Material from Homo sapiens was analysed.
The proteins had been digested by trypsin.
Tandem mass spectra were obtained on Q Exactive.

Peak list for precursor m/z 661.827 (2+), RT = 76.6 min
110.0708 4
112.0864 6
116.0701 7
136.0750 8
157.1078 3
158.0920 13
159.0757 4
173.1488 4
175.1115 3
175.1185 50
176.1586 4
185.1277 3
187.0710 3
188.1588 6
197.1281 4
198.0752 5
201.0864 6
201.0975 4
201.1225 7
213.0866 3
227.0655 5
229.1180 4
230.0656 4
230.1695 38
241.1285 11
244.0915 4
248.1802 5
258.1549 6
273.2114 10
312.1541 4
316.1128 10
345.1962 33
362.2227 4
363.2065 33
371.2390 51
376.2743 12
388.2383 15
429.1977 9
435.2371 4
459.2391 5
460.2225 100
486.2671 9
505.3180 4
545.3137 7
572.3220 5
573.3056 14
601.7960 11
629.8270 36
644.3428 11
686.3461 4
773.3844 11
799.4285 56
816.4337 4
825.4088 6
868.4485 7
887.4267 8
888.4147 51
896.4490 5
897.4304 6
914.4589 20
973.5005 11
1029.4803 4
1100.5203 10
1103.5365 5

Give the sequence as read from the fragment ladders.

The 2+ precursor ion, m/z 661.827, has neutral mass 1321.639 Da.

b fragments, read from the N-terminus, starting with one proton (1.007):
b1 345.1962: +344.1889 = D with the terminal +229.16
b2 460.2225: +115.0263 = perhaps D
b3 573.3056: +113.0831 = L/I
b4 644.3428: +71.0372 = A
b5 773.3844: +129.0416 = E
b6 888.4147: +115.0303 = D
Last b -> MH+ - H2O (whole peptide): 416.22 = a gap (residues unknown)

Putting the steps together: [TMT6plex]-D[115.0263]LAED[416.22]. This is not a full sequence. Leu and Ile weigh the same, so both are written L.

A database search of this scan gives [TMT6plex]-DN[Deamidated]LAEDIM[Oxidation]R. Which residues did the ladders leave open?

N[Deamidated] weighs 115.027, for the gap of 115.0263.
IM[Oxidation]R weighs 416.221, for the gap of 416.22.
The peptide's calculated mass is 1321.639 Da.

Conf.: 0.99
Peak labels: immonium R-NH3 at 112.0864, y1-H2O at 157.1078, y1-NH3 at 158.0920, y1 at 175.1185, intact tag at 230.1695, y2-CH4SO at 258.1549, int AED at 316.1128, b1 at 345.1962, y3-CH4SO at 371.2390, int N[Deamidated]LAE at 429.1977, y3 at 435.2371, b2 at 460.2225, y4-CH4SO at 486.2671, a3 at 545.3137, b3 at 573.3056, parent-CH4SO^2 at 629.8270, b4 at 644.3428, y6-CH4SO at 686.3461, b5 at 773.3844, y7-CH4SO at 799.4285, b6 at 888.4147, y8-CH4SO at 914.4589